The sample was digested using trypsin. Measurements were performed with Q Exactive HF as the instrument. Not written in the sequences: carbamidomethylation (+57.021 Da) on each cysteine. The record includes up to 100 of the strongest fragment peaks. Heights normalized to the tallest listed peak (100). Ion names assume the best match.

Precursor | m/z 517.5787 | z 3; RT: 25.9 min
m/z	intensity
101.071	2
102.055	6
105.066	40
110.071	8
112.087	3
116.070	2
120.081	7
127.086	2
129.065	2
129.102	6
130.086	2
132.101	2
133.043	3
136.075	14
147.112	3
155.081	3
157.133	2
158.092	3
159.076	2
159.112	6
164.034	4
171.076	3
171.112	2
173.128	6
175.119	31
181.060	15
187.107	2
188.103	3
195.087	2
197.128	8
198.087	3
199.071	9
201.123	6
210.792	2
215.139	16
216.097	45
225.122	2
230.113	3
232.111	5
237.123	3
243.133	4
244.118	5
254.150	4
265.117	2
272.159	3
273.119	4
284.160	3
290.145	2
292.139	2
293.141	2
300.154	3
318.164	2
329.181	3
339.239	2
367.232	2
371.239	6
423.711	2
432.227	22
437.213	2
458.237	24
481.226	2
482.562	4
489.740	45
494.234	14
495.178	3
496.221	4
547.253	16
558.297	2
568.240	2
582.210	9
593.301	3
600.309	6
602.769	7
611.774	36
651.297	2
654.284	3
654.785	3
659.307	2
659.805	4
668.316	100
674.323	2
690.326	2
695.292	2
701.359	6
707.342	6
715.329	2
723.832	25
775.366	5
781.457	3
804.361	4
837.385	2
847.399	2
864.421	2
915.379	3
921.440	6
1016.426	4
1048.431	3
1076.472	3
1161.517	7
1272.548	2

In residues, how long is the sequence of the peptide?
Length: 13 residues.

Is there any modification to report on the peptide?
No, nothing to report.

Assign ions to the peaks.
ion	m/z
y11^2+	668.316
b2	216.097
y8^2+	489.740
y10^2+	611.774
y1	175.119
y12-NH3^2+	723.832
y7^2+	432.227
y9^2+	547.253
int LE-CO	215.139
y4	494.234
b2-NH3	199.071
immonium F	120.081
y10-H2O^2+	602.769
y6	707.342
immonium E	102.055
y11-NH3^2+	659.805
int LE	243.133
y2-NH3	273.119
b2-H2O	198.087
y9-NH3	1076.472
y1-NH3	158.092
b3	329.181
immonium R-NH3	112.087
y5	593.301
a2	188.103
y2	290.145
immonium Q	101.071
y3	437.213
y7-NH3^2+	423.711
int LE-H2O	225.122
y8-NH3^2+	481.226
y11-H2O^2+	659.307

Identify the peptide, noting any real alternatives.
* SQLEDDRNVGFDR (99%)

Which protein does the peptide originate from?
ZP domain-containing protein-like isoform X1 (LOC116301747, A0A6P8IIX6, Actinia tenebrosa), residues 283 to 295.

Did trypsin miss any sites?
1 found, after R7.

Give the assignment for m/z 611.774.
m/z: 611.774 | Ion: y10^2+ | Description: the last 10 residues (EDDRNVGFDR), charge 2+

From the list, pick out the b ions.
b2 and b3.